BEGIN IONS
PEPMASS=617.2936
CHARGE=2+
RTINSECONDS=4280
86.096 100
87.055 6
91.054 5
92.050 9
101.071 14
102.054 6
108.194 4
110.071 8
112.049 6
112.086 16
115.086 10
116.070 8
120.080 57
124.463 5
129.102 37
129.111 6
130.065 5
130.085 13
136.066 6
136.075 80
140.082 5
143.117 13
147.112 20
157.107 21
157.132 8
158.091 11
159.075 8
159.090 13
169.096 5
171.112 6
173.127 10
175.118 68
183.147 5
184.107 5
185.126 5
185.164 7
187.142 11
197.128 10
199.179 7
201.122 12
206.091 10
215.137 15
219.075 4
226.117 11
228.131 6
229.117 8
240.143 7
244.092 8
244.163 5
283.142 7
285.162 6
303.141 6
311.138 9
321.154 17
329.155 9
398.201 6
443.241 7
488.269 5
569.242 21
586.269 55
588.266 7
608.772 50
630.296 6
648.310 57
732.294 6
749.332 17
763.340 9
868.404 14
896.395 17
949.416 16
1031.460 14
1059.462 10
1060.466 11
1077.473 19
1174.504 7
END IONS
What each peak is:
175.118 y1 +R
648.310 y4 +YFY
763.340 y5 +D
949.416 y6 +W
1077.473 y7 +Q
285.162 b2 +RQ
586.269 b4 +WD
749.332 b5 +Y
896.395 b6 +F
1059.462 b7 +Y
157.107 y1-H2O
158.091 y1-NH3
321.154 y2-NH3
630.296 y4-H2O
569.242 b4-NH3
129.111 a1
868.404 a6
1031.460 a7
608.772 precursor-NH3++
283.142 internal-YF-CO
311.138 internal-YF
101.071 immonium Q
112.086 immonium R-NH3
120.080 immonium F
136.075 immonium Y
159.090 immonium W
1060.466 b7 M+1
Best match: RQWDYFYR (99%)
Chemical formula: C59H76N16O14 | Mass error: -0.0 ppm | Explained intensity: 57% | Stretches of unproven order: none

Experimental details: Recorded for this sample: organism: bacterioplankton community (unclassified bacteria); material: seawater, 0.2-3 µm filter fraction (free-living bacteria); setting: coastal North Sea, 1 m depth, spring phytoplankton bloom; time: sampling day 7; time of day: 9 pm (late); fraction: gel slice 19. The proteins had been digested by trypsin. Fragment spectra were generated by HCD and measured on Q Exactive.